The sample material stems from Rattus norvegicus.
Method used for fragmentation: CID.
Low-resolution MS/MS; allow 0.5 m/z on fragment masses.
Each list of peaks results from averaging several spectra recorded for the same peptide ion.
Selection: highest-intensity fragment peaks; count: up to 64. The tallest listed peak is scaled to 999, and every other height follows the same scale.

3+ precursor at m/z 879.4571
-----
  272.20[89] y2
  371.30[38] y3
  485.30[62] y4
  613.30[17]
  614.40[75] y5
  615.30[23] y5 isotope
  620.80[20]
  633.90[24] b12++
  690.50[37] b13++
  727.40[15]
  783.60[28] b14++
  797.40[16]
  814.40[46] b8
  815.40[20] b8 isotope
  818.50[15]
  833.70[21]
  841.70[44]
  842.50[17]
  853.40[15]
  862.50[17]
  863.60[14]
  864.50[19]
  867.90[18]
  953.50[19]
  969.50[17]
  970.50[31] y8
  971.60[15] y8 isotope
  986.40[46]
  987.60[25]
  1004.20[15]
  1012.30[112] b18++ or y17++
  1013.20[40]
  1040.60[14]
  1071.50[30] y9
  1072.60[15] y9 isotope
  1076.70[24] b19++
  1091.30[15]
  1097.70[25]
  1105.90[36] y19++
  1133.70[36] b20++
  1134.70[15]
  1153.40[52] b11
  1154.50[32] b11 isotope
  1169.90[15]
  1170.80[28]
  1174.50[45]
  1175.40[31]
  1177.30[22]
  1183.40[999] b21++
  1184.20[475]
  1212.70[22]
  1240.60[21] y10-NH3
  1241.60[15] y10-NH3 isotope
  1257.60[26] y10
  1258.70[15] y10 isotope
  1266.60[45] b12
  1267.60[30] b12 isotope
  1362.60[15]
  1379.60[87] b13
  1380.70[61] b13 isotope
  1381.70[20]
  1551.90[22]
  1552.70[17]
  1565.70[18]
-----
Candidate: ALLEGESNPEILIWTENIENVPR (confident, 99%)
Modifications: none
Chemical formula: C117H186N30O39
Monoisotopic mass: 2635.3493 Da
Matched intensity: 64%
Residues whose order the peaks leave open: A1-E4, G5-N8, P9-I11, E16-I18, P22-R23